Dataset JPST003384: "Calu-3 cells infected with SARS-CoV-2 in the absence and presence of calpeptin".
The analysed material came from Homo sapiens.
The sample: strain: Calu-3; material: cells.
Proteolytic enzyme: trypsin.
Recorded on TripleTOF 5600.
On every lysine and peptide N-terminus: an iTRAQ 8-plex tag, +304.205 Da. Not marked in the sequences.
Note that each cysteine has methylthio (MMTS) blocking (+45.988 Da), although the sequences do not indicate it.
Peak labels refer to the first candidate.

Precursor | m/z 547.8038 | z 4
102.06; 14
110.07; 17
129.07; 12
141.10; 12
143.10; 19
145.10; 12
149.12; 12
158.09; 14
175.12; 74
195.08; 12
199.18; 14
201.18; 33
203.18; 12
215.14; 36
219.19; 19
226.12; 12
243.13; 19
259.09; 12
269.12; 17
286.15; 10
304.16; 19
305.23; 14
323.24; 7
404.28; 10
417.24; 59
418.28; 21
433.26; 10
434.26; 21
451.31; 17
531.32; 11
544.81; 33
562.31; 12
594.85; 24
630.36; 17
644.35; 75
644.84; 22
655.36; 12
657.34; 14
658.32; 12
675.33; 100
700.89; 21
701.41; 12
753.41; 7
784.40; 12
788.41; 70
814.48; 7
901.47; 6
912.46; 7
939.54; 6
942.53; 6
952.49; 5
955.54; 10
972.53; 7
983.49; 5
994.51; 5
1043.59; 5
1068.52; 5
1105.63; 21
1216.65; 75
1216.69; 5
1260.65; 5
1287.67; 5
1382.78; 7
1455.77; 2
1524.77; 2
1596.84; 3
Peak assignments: 175.12 y1, 304.16 y2, 417.24 y3, 675.33 y5, 788.41 y6, 972.53 y8, 434.26 b1, 562.31 b2, 544.81 b6^2, 1216.65 b7, 1287.67 b8, 644.35 b8^2, 700.89 b9^2, 286.15 y2-18, 814.48 b4-17, 942.53 b5-17, 1382.78 b9-18, 215.14 int. LE-28, 243.13 int. LE, 259.09 int. EE
Likeliest peptide: EQLRQEQALLEEIER
How sure: almost certain
PTMs: only the fixed ones
Chemical formula: C86[13C]7H158N27[15N]O32
Theoretical neutral mass: 2187.1802 Da
Mass error: +2.7 ppm
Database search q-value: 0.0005
Measured neutral mass: 2187.186 Da
Order taken from the database: L3-E6